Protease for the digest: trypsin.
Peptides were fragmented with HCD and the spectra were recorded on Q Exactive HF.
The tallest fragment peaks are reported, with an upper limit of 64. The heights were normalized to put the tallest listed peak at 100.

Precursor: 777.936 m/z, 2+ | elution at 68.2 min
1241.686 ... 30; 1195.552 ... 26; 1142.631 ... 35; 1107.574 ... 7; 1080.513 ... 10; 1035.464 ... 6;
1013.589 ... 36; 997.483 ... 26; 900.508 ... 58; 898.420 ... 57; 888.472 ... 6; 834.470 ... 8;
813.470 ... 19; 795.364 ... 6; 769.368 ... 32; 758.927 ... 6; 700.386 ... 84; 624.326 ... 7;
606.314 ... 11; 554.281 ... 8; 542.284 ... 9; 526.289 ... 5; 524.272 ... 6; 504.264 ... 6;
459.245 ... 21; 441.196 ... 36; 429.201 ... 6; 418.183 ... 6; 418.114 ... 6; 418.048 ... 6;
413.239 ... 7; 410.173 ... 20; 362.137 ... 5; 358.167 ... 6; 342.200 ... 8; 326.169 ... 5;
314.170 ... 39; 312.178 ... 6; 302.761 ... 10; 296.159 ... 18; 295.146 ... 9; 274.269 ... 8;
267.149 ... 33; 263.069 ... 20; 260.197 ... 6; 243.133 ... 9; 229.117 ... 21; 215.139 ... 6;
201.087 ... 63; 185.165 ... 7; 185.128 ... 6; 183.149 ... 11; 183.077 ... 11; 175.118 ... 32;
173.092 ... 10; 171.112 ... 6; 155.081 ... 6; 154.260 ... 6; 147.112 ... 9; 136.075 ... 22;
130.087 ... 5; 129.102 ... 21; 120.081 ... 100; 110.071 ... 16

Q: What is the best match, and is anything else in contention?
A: EAIVEISLPVEDIK
Estimated confidence: 99%

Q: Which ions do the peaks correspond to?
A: 129.102 (y1-H2O), 130.087 (y1-NH3), 147.112 (y1), 173.092 (a2), 183.077 (b2-H2O), 201.087 (b2), 260.197 (y2), 296.159 (b3-H2O), 314.170 (b3), 326.169 (internal PVE), 342.200 (internal IVE), 413.239 (b4), 441.196 (internal PVED), 504.264 (y4), 524.272 (b5-H2O), 542.284 (b5), 554.281 (internal PVEDI), 700.386 (y6), 813.470 (y7), 900.508 (y8), 1013.589 (y9), 1142.631 (y10), 1241.686 (y11)
Apparently also in the isolation window: FFDM[+15.9949]VEYFFHR, 2+, precursor 777.35. Ions: 175.118 (y1), 295.146 (b2), 312.178 (y2), 410.173 (b3), 459.245 (y3), 606.314 (y4), 898.420 (y6), 997.483 (y7)